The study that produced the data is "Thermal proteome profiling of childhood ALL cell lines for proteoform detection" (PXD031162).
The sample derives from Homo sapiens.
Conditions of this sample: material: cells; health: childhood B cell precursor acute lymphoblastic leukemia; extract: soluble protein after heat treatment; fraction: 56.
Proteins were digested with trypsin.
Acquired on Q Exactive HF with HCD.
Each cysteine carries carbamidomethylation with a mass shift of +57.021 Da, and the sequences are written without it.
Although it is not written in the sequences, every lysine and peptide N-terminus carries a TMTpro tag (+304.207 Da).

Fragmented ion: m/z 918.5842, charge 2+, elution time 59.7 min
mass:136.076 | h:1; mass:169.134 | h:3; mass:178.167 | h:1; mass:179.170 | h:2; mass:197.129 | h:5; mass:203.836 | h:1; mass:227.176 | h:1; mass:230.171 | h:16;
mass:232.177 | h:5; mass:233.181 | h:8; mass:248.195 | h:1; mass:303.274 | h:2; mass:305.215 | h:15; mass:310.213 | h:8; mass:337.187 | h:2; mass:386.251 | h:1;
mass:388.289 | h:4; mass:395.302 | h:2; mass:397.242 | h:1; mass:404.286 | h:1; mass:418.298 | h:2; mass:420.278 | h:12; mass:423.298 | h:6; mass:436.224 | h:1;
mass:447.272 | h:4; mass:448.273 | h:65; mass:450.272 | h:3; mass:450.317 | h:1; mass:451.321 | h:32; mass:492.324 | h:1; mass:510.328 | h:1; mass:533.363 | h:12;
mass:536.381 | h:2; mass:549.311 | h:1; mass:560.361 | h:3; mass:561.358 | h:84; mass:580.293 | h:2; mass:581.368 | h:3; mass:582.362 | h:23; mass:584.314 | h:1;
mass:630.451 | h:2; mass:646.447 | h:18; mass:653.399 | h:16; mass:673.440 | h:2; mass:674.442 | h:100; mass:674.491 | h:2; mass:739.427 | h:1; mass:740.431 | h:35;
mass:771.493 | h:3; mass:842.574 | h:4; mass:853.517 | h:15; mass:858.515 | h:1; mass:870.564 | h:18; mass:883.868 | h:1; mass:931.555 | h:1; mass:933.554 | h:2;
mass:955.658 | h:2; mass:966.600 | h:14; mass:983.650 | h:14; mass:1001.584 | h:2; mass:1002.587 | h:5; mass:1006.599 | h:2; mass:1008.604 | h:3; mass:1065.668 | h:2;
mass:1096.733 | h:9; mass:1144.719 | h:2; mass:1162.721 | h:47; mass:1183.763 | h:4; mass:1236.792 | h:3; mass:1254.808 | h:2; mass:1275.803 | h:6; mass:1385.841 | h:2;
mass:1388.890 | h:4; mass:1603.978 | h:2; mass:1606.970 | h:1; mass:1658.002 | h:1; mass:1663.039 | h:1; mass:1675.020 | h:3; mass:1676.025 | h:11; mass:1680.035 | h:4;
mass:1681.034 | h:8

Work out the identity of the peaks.
y1 = 451.321 | y2 = 582.362 | y3 = 653.399 | y4 = 740.431 | y5 = 853.517 | y6 = 966.600 | y7 = 1065.668 | y8 = 1162.721 | y9 = 1275.803 | y10 = 1388.890 | b1 = 448.273 | b2 = 561.358 | b3 = 674.442 | b4 = 771.493 | b5 = 870.564 | b6 = 983.650 | b7 = 1096.733 | b8 = 1183.763 | b9 = 1254.808 | b10 = 1385.841 | y8-H2O = 1144.719 | b9-H2O = 1236.792 | a1 = 420.278 | a2 = 533.363 | a3 = 646.447 | a5 = 842.574 | a6 = 955.658 | internal-PV-CO = 169.134 | internal-PV = 197.129 | internal-LL = 227.176 | internal-LPV = 310.213 | internal-LLPV = 423.298 | internal-PVLIS = 510.328 | internal-PVLISA = 581.368 | cleaved tag = 305.215

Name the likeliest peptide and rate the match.
E[Methyl]LLPVLISAMK (probable)